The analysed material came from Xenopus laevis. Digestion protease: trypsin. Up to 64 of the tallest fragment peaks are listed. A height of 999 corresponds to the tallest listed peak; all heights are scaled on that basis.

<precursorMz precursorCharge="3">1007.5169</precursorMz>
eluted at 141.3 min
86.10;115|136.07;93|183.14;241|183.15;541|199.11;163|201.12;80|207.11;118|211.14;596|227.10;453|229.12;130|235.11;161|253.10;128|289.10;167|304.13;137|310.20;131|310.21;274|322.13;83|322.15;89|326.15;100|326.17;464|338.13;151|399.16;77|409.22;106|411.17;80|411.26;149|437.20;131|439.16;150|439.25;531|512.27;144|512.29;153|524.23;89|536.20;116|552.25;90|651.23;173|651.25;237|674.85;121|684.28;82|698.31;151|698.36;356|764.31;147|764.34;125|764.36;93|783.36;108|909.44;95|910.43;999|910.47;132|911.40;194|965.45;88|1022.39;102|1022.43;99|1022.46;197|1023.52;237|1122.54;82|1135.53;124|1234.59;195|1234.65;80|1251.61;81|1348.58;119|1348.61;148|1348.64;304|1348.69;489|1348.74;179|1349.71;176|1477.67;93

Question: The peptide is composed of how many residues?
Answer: 27 residues in total.

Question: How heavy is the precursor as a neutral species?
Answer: It comes to 3019.529 Da, via (m/z − 1.00728) × 3.

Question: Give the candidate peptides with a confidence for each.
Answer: YASIC[+57.0215]QQNGIVPIVEPEVLPDGEHDLK
ID confidence: high, 99%

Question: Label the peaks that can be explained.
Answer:
- imm. L/I, 86.10
- imm. Y, 136.07
- a2, 207.11
- b2, 235.11
- b3-H2O, 304.13
- int. IVP, 310.21
- b3, 322.13
- int. VEP, 326.17
- int. DGEH, 439.16
- int. PIVE, 439.25
- y9++, 512.27
- y4, 512.29
- int. PDGEHD, 651.25
- y12++, 674.85
- y6, 698.36
- y8, 910.43
- b8, 965.45
- b9, 1022.43
- y9, 1023.52
- y10, 1122.54
- b10, 1135.53
- b11, 1234.59
- y11, 1251.61
- y12, 1348.69
- y12 isotope, 1349.71
- y13, 1477.67

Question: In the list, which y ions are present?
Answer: y4, y6, y8, y9, y10, y11, y12 and y13.

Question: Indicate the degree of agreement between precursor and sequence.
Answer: From the calculated m/z, 1007.5060, an error of +10.8 ppm follows.